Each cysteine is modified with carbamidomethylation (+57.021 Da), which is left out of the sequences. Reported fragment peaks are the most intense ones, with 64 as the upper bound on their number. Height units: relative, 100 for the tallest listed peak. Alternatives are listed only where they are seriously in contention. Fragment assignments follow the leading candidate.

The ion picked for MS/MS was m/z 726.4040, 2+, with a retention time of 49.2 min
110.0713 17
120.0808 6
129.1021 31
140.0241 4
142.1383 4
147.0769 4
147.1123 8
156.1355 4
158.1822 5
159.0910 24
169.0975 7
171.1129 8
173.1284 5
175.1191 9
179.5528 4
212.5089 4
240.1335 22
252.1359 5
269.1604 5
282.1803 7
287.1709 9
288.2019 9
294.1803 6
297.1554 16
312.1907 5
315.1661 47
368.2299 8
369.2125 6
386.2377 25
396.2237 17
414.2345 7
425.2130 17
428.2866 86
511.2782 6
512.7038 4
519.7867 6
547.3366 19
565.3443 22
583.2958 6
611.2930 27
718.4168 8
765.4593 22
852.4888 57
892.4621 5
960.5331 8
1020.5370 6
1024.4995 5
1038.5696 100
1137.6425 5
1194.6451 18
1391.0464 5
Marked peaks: 147.1123 = y1 | 428.2866 = y4 | 565.3443 = y5 | 765.4593 = y7 | 852.4888 = y8 | 1038.5696 = y9 | 519.7867 = y9++ | 1137.6425 = y10 | 1194.6451 = y11 | 315.1661 = b4 | 414.2345 = b5 | 129.1021 = y1-H2O | 511.2782 = y9-NH3++ | 240.1335 = b3-H2O | 297.1554 = b4-H2O | 396.2237 = b5-H2O | 287.1709 = a4 | 386.2377 = a5 | 169.0975 = int(PA) | 171.1129 = int(LG) | 282.1803 = int(PAL) | 425.2130 = int(SSIH) | 110.0713 = immonium H | 159.0910 = immonium W
Peptide: GSLGVWSSIHPALK [0.99]
Modified residues: none
Elemental formula: C67H106N18O18
Error: +0.1 ppm
Backbone bonds with an ion: 8 of 13
Species: Homo sapiens
Measured neutral mass: 1450.793 Da

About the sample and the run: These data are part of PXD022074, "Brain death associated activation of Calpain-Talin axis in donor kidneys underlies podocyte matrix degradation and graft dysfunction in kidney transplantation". organism=Homo sapiens. Experimental condition: run type: fraction series; material: kidney cortex biopsy, pooled; fraction: gel slice 09. Proteins were proteolysed with trypsin. Tandem mass spectra were obtained on Q Exactive HF.